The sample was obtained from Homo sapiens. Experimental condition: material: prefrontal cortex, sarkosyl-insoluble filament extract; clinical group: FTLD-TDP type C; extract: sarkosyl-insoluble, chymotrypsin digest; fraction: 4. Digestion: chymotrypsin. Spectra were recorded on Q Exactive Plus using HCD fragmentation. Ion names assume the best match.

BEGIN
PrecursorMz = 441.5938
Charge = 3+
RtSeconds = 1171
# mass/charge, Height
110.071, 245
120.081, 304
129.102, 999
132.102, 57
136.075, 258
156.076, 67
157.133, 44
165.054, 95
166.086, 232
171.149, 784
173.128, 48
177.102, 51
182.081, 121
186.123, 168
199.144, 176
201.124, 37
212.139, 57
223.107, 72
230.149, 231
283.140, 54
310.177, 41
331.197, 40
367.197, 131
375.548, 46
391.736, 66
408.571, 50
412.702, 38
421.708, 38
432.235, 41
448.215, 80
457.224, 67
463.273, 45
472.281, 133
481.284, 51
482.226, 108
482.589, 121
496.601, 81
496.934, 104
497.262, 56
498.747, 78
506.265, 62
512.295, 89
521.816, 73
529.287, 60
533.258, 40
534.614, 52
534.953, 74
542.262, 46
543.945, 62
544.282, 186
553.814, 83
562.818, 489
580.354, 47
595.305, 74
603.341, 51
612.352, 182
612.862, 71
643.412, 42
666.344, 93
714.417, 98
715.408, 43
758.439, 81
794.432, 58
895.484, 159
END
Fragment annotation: 182.081 = y1 +Y; 310.177 = y2 +K; 367.197 = y3 +G; 482.226 = y4 +N[+0.9840]; 595.305 = y5 +I; 666.344 = y6 +A; 794.432 = y7 +K; 895.484 = y8 +T; 512.295 = y9++ +K; 562.818 = y10++ +T; 375.548 = y10+++; 612.352 = y11++ +V; 408.571 = y11+++; 199.144 = b2 +VV; 553.814 = y10-H2O++; 603.341 = y11-H2O++; 171.149 = a2; 331.197 = internal TKT; 136.075 = Y immonium
Sequences that fit:
1) VVTKTKAIN[+0.9840]GKY - almost certain
Theoretical neutral mass: 1321.7606 Da
Precursor mass error: -0.7 ppm
Intensity explained: 39%
Bond coverage: 11 of 11
From protein: LETM1 domain-containing protein 1 (LETMD1, Q6P1Q0)
Precursor neutral mass: 1321.760 Da
Order not shown by the fragments: none